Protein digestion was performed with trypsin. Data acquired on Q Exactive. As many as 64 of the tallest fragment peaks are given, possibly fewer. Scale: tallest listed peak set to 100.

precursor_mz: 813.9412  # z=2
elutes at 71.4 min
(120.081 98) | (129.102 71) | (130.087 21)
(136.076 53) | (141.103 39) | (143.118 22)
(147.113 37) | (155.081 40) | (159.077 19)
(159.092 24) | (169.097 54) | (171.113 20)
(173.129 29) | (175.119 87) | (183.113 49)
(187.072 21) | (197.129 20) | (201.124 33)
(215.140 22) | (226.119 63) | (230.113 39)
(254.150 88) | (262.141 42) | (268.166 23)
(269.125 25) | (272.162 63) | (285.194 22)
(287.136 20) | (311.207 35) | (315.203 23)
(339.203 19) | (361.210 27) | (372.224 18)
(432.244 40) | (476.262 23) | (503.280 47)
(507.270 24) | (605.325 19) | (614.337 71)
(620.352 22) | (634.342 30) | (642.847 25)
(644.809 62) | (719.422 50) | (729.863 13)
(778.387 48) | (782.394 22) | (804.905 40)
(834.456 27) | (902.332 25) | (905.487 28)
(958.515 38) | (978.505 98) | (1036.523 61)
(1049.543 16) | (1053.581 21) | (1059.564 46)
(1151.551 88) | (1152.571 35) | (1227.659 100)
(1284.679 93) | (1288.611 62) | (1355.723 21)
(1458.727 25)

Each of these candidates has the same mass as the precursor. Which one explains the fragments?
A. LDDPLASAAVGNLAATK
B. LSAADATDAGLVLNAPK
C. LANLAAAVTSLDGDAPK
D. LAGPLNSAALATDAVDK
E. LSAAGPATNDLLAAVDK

LSAAGPATNDLLAAVDK, choice E. Matching b and y ions: 1 for A, 7 for B, 2 for C, 5 for D and 14 for E.

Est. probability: 99%
Ions assigned:
m/z 129.102: y1-H2O
m/z 130.087: y1-NH3
m/z 147.113: y1
m/z 173.129: a2
m/z 183.113: b2-H2O
m/z 201.124: b2
m/z 226.119: int AGP
m/z 230.113: int SAA
m/z 254.150: b3-H2O
m/z 262.141: y2
m/z 269.125: int ATN-H2O
m/z 272.162: b3
m/z 287.136: int ATN
m/z 361.210: y3
m/z 432.244: y4
m/z 503.280: y5
m/z 605.325: y12-H2O(2+)
m/z 614.337: y12(2+)
m/z 634.342: y13-NH3(2+)
m/z 642.847: y13(2+)
m/z 958.515: y9
m/z 1059.564: y10
m/z 1227.659: y12
m/z 1284.679: y13
m/z 1355.723: y14